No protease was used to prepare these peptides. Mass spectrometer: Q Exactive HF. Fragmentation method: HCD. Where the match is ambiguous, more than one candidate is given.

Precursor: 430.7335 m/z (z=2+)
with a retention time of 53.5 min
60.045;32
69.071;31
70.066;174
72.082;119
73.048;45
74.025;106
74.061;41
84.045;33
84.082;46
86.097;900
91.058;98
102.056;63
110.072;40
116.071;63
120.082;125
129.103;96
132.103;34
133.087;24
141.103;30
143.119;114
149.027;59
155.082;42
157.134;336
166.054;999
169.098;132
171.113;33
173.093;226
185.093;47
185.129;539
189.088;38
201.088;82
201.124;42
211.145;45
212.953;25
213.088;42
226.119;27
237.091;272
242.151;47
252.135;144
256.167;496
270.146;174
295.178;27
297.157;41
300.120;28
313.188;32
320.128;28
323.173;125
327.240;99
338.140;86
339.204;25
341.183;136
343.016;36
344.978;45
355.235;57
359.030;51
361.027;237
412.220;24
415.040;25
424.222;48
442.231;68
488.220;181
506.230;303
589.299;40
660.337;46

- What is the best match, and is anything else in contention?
  IAAVPATAM(+15.99) (near certain, 99%)

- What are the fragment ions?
  imm. P 70.066, imm. V 72.082, imm. T 74.061, imm. L/I 86.097, y1-CH4SO 102.056, int. PA-CO 141.103, int. AV-CO 143.119, a2 157.134, y1 166.054, int. PA 169.098, int. AV 171.113, y2-CH4SO 173.093, b2 185.129, y2 237.091, int. AAV 242.151, int. PAT-H2O 252.135, b3 256.167, int. PAT 270.146, y3-H2O 320.128, a4 327.240, y3 338.140, int. AAVP 339.204, int. PATA 341.183, b4 355.235, y5-CH4SO 442.231, y5-H2O 488.220, y5 506.230

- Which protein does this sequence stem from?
  Fatty acid synthase (FASN, P49327), residues 457 to 465.

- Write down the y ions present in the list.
  y1, y2, y3 and y5.